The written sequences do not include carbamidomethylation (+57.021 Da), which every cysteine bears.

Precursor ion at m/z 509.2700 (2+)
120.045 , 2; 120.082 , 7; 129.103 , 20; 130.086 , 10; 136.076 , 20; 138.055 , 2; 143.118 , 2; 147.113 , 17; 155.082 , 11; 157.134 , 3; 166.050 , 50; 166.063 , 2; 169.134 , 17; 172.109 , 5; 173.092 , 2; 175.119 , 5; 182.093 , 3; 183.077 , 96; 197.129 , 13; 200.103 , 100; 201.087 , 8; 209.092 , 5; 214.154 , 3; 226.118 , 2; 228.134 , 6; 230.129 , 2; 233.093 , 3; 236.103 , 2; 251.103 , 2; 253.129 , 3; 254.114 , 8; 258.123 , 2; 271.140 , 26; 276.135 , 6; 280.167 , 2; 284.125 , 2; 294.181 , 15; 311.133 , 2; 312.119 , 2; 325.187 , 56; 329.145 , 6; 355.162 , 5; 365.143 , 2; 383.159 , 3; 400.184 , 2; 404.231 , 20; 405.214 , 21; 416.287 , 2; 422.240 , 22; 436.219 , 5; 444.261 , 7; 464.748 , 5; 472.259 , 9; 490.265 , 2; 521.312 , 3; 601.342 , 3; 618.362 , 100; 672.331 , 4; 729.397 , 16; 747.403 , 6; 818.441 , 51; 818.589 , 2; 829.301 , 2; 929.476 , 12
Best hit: AQAEPVQFK
How sure: fairly confident, 90%
Modified residues: none; Chemical formula: C46H72N12O14; Matched intensity: 81%; Backbone bonds with an ion: 7 of 8; Source protein: NPC intracellular cholesterol transporter 2 (NPC2, P61916); Species: Homo sapiens; Residues whose order the peaks leave open: A1-Q2
Ions assigned: 618.362 y5+ | 200.103 b2+ | 183.077 b2-NH3+ | 325.187 internal PVQ | 818.441 y7+ | 271.140 b3+ | 422.240 y3+ | 405.214 y3-NH3+ | 404.231 y3-H2O+ | 129.103 y1-H2O+ | 169.134 internal PV-CO | 147.113 y1+ | 729.397 y6-H2O+ | 294.181 y2+ | 197.129 internal PV | 929.476 y8-NH3+ | 130.086 y1-NH3+ | 472.259 internal PVQF | 254.114 b3-NH3+ | 201.087 internal AE | 120.082 F immonium | 329.145 internal QAE | 228.134 internal VQ | 747.403 y6+ | 276.135 internal QF | 464.748 y8-H2O++ | 172.109 a2+ | 521.312 y4+ | 383.159 b4-NH3+ | 182.093 b2-H2O+ | 253.129 b3-H2O+ | 400.184 b4+ | 311.133 internal QAE-H2O | 173.092 internal AE-CO

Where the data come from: The sample was prepared from Homo sapiens. The peptide ions were fragmented by HCD.